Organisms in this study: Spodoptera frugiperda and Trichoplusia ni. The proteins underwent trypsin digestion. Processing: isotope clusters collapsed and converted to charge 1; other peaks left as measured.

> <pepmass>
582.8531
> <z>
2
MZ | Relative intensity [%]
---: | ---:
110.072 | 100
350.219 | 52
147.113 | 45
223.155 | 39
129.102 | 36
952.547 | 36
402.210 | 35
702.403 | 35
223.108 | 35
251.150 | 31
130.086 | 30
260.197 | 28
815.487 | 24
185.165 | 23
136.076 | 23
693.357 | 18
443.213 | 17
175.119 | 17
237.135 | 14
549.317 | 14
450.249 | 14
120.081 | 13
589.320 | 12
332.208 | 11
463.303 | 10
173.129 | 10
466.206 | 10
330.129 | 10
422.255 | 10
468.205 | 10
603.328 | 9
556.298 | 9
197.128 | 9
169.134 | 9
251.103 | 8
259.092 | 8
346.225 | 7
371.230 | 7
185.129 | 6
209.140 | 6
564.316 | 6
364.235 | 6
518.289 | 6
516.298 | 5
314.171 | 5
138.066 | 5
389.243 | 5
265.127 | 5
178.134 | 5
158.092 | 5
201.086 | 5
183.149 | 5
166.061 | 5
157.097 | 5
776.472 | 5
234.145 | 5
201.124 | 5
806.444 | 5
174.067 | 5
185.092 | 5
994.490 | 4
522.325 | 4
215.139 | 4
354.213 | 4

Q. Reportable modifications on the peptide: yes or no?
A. Nope.

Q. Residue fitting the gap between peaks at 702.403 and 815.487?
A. The gap equals 113.084 and corresponds to leucine or isoleucine (L/I), which has a residue mass of 113.084.

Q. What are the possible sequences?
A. LVHILAEEIK
Estimated probability: 99%

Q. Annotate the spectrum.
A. immonium H 110.07, b(3) 350.22, y(1) 147.11, int(HI-28) 223.16, y(1)-18 129.10, y(8) 952.55, y(6) 702.40, int(HI) 251.15, y(1)-17 130.09, y(2) 260.20, y(7) 815.49, a(2) 185.17, int(LAEE) 443.21, int(VH) 237.14, y(5) 589.32, b(3)-18 332.21, b(4) 463.30, int(AEE) 330.13, int(EE) 259.09, y(3)-18 371.23, int(LA) 185.13, int(VH-28) 209.14, int(HIL) 364.24, int(LAE) 314.17, y(3) 389.24, int(AE) 201.09, b(7) 776.47

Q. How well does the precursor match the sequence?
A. The m/z should be 582.8530 in theory, so the error is +0.2 ppm.